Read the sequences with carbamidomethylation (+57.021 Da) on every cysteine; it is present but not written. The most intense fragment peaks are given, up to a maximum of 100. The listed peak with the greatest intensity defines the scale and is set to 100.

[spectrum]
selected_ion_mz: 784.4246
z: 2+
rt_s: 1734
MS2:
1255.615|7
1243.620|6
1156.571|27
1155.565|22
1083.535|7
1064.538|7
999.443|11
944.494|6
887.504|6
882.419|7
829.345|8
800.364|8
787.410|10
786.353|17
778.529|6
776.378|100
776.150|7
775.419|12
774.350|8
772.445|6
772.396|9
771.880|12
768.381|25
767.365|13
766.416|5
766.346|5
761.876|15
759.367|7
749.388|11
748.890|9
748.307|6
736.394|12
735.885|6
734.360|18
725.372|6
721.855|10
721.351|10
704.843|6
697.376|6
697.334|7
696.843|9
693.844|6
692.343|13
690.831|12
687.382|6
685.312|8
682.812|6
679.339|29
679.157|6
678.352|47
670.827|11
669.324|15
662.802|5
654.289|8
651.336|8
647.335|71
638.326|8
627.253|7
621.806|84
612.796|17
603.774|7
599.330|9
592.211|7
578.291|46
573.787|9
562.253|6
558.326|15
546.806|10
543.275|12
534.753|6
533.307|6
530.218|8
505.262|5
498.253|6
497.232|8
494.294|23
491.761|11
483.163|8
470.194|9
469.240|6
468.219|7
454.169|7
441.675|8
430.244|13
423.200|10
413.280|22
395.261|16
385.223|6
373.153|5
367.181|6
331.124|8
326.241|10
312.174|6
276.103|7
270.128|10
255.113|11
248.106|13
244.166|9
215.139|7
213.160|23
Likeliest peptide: VLISPDGVDNKWPK (confidence 90%)
Modifications: none
Molecular formula: C72H114N18O21
Backbone bonds with an ion: 6 of 13
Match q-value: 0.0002
What each peak is: y11(2+) (621.806) | y12(2+) (678.352) | y10(2+) (578.291) | y10+i (1156.571) | b2 (213.160) | b4 (413.280) | y10 (1155.565) | y11-H2O(2+) (612.796) | b4-H2O (395.261) | y3 (430.244) | p-H2O(2+) (775.419) | b3 (326.241) | y6 (787.410) | y2 (244.166)

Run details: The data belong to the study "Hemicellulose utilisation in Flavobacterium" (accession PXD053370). Derived from Flavobacterium sp. F52. Experimental condition: strain: DSM2064 (UW101); material: whole cells; medium: minimal A medium with xyloglucan. The peptides come from proteins digested with trypsin. The experiment used Orbitrap Fusion as its mass spectrometer.